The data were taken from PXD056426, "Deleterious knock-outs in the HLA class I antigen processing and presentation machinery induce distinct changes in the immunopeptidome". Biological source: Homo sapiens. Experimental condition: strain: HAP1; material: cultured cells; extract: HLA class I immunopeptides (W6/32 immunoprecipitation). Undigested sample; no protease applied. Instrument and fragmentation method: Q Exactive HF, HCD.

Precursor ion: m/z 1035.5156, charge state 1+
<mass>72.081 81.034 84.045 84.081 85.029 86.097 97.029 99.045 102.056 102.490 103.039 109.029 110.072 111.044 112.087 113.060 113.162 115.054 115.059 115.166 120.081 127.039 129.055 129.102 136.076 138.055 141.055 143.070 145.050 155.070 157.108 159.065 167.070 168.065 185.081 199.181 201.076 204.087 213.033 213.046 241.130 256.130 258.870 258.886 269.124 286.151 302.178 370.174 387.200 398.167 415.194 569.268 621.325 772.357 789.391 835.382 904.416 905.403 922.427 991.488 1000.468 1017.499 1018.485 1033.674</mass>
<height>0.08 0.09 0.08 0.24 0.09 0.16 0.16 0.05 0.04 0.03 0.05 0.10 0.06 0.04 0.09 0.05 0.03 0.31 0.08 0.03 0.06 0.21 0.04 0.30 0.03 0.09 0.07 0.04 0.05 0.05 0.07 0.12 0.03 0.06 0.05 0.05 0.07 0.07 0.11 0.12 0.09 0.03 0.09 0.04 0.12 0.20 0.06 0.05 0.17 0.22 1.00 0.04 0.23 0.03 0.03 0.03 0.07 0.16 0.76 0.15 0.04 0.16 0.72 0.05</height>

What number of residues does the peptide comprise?
9 amino acid residues.

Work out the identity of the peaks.
84.045 (imm(E-18)), 86.097 (imm(L/I)), 102.056 (imm(E)), 112.087 (imm(R-17)), 120.081 (imm(F)), 256.130 (internal PGT), 286.151 (b(2)), 387.200 (a(3)), 415.194 (b(3)), 569.268 (b(5)), 621.325 (y(6)), 904.416 (b(8)), 1017.499 (parent-18), 1018.485 (parent-17)

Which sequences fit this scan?
  REEPGTFSI (confidence 0.99)